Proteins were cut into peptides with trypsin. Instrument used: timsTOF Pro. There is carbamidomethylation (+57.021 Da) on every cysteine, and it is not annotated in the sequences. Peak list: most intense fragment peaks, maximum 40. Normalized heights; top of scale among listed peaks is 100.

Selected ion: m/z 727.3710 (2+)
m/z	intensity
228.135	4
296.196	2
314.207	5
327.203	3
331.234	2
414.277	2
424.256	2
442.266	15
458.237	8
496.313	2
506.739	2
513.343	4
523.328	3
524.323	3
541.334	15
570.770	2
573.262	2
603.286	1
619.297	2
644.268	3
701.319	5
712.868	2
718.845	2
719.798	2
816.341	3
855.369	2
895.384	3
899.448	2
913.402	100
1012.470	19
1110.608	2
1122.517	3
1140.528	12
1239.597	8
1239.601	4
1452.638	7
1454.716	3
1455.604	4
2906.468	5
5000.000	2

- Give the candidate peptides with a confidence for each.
  TIVQVPDQDGPER
Match probability: 99%

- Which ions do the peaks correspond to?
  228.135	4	int. VQ
296.196	2	b(3)-H2O
314.207	5	b(3)
327.203	3	int. VQV
331.234	2	unassigned
414.277	2	unassigned
424.256	2	b(4)-H2O
442.266	15	b(4)
458.237	8	y(4)
496.313	2	unassigned
506.739	2	y(9)^2+
513.343	4	a(5)
523.328	3	b(5)-H2O
524.323	3	unassigned
541.334	15	b(5)
570.770	2	y(10)^2+
573.262	2	y(5)
603.286	1	unassigned
619.297	2	unassigned
644.268	3	unassigned
701.319	5	y(6)
712.868	2	unassigned
718.845	2	unassigned
719.798	2	unassigned
816.341	3	y(7)
855.369	2	unassigned
895.384	3	y(8)-H2O
899.448	2	unassigned
913.402	100	y(8)
1012.470	19	y(9)
1110.608	2	unassigned
1122.517	3	y(10)-H2O
1140.528	12	y(10)
1239.597	8	y(11)
1239.601	4	unassigned
1452.638	7	unassigned
1454.716	3	unassigned
1455.604	4	unassigned
2906.468	5	unassigned
5000.000	2	unassigned

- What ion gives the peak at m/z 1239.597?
  m/z 1239.597 is assigned as y(11), that is, the last 11 residues (VQVPDQDGPER), charge 1+.

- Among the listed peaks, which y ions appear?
  y4, y5, y6, y7, y8, y9, y10 and y11.

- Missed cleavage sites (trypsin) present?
  No site was missed.

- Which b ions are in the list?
  b3, b4 and b5.